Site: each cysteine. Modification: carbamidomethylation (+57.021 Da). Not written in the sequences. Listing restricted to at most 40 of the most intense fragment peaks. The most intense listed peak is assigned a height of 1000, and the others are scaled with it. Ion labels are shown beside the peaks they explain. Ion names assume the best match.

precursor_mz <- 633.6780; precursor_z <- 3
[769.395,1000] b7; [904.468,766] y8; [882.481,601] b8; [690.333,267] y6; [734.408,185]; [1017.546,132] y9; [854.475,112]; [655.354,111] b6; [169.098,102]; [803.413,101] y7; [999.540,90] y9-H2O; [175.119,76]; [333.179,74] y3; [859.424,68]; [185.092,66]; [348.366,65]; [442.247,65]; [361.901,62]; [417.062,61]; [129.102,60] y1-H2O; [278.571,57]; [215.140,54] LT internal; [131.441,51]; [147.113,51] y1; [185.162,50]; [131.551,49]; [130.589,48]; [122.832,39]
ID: VRQEAANLLTLDEIDAK
Reliability: high
Calculated monoisotopic mass: 1898.0109 Da; Error: +0.7 ppm; Explained intensity: 74%; Backbone bonds with an ion: 8 of 16; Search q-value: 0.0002; Protein's organism: Trichoplusia ni; Observed mass: 1898.012 Da; Residues whose order the peaks leave open: V1-A6, D12-I14, D15-A16

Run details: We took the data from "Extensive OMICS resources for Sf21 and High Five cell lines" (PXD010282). The study covers Spodoptera frugiperda and Trichoplusia ni. Protease for the digest: trypsin. Note that fragments of known charge are reported as if singly charged.